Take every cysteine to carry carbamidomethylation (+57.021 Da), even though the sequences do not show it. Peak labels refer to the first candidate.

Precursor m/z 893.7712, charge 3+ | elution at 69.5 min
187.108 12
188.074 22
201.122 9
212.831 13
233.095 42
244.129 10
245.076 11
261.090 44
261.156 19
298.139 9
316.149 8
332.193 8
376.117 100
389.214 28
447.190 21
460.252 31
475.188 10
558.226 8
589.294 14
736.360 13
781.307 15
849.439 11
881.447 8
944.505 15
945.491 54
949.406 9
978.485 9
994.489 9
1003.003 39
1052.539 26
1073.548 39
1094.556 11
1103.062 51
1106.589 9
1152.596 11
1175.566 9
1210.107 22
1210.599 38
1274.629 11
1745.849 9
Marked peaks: y2 +NK 261.156, y3 +A 332.193, y4 +G 389.214, y5 +A 460.252, y6 +E 589.294, y7 +F 736.360, y8 +L 849.439, y9 +E 978.485, y10 +K 1106.589, y18^2 945.491, y19^2 +D 1003.003, y20^2 +V 1052.539, y21^2 +T 1103.062, y22^2 +V 1152.596, y23^2 +D 1210.107, y24^2 +E 1274.629, b2 +ME 261.090, b3 +D 376.117, b4 +V 475.188, y2-NH3 244.129, y19-NH3^2 994.489, y21-NH3^2 1094.556, b5-H2O 558.226, a2 233.095, a4 447.190, internal-VT 201.122, internal-ED 245.076, internal-DVT-H2O 298.139, internal-DVT 316.149, y23^2 isotope 1210.599
Suggested sequence: MEDVTVDGALADREAKELFEAGANK [confident, 99%]
Mods: none | Molecular formula: C113H183N31O42S | Calculated mass: 2678.2858 Da | Matched intensity: 82% | Backbone bonds with an ion: 16 of 24 | From protein: Annexin (DPMN_055249, A0A9D4HQH4) | Taxon: Dreissena polymorpha | Observed mass: 2678.292 Da | Order taken from the database: G8-A15, N24-K25

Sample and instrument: Sample from Dreissena polymorpha. Proteins were cut into peptides with trypsin. Instrument: Q Exactive HF.